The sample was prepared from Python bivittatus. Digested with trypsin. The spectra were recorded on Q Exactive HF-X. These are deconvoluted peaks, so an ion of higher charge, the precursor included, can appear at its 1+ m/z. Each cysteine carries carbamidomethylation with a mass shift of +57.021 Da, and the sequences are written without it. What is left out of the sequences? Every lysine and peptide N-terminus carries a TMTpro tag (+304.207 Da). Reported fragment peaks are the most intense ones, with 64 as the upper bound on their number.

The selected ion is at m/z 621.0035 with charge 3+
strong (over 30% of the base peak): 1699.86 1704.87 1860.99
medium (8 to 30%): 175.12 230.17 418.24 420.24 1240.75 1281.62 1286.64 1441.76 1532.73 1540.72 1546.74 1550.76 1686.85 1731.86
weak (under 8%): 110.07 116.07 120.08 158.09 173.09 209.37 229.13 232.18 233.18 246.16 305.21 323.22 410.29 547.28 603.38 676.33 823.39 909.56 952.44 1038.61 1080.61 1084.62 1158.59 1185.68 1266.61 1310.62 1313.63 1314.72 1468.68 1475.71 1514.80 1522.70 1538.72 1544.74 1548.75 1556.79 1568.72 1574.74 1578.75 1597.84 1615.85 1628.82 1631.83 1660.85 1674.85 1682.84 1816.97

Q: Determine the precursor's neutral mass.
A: 1859.989 Da; that is (m/z − 1.00728) times 3.

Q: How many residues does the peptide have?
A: The peptide is 11 residues long.

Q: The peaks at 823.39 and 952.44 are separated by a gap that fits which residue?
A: The gap amounts to 129.05; the matching residue is glutamate (E) at residue mass 129.04.

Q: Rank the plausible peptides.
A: DGKEFEEATAR
Estimated confidence: confident

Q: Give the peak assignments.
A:
175.12 y_1
246.16 y_2
418.24 y_4
547.28 y_5
676.33 y_6
823.39 y_7
952.44 y_8
1441.76 y_10
420.24 b_1
909.56 b_3
1038.61 b_4
1185.68 b_5
1314.72 b_6
1514.80 b_8
1615.85 b_9
158.09 y_1-NH3
229.13 y_2-NH3
1597.84 b_9-H2O
1860.99 parent
120.08 imm. F
305.21 cleaved tag

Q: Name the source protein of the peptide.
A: Titin (TTN, A0A9F5I8Y1), residues 24037 to 24047.

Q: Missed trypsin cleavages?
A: Missed cleavages: 1; C-terminal to K3.

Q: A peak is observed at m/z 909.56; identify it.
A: At m/z 909.56: b_3, corresponding to the first 3 residues (DGK), charge 1+.